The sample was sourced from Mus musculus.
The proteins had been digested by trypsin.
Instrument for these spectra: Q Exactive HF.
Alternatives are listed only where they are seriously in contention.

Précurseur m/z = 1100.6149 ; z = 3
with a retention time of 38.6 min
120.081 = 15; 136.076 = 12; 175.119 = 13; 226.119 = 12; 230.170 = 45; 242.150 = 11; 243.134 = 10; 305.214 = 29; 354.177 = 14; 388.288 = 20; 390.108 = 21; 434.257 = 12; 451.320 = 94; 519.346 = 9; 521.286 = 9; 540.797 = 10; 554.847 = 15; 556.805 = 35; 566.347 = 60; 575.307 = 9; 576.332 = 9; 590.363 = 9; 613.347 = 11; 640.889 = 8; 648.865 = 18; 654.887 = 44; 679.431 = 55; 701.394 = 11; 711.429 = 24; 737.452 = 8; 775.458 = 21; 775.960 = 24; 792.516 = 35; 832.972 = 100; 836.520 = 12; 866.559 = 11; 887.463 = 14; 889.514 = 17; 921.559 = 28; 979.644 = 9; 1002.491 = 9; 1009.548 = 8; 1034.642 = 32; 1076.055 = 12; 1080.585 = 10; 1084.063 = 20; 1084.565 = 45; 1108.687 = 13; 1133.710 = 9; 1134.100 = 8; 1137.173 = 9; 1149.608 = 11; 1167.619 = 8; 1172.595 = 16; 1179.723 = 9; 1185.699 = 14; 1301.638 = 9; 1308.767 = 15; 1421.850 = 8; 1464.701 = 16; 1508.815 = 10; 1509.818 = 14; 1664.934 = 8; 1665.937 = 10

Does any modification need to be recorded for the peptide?
Yes, it is modified: a TMTpro tag on the N-terminus, a TMTpro tag on K2, carbamidomethylation on C11 and a TMTpro tag on K20.

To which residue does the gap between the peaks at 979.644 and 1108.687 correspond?
Taking the difference yields 129.043, in agreement with glutamate (E), residue mass 129.043.

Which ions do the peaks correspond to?
451.320 (y1 +K[+304.2071]), 566.347 (y2 +D), 679.431 (y3 +L), 792.516 (y4 +L), 921.559 (y5 +E), 1034.642 (y6 +L), 1133.710 (y7 +V), 434.257 (b1 +[+304.2071]-E), 866.559 (b2 +K[+304.2071]), 979.644 (b3 +I), 1108.687 (b4 +E), 554.847 (b4^2+), 1179.723 (b5 +A), 590.363 (b5^2+), 1308.767 (b6 +E), 654.887 (b6^2+), 1421.850 (b7 +L), 711.429 (b7^2+), 775.458 (b8^2+ +Q), 1664.934 (b9 +D), 832.972 (b9^2+), 889.514 (b10^2+ +I), 1084.063 (b13^2+ +C[+57.0215]ND), 242.150 (int LQ), 243.134 (int IE), 390.108 (int C[+57.0215]ND), 305.214 (cleaved tag), 775.960 (b8^2+ isotope), 1084.565 (b13^2+ isotope), 1665.937 (b9 isotope)

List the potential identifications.
1. [+304.2071]-EK[+304.2071]IEAELQDIC[+57.0215]NDVLELLDK[+304.2071]: 99%
Likely also present: [+304.2071]-TLSSSTQASIEIDSLYEGIDFYTSITR, 3+, precursor 1101.23. Ions: 175.119 (y1), 519.346 (b2), 887.463 (y7), 1002.491 (y8), 1009.548 (b7), 1080.585 (b8), 1167.619 (b9), 1172.595 (y10), 1301.638 (y11), 1464.701 (y12)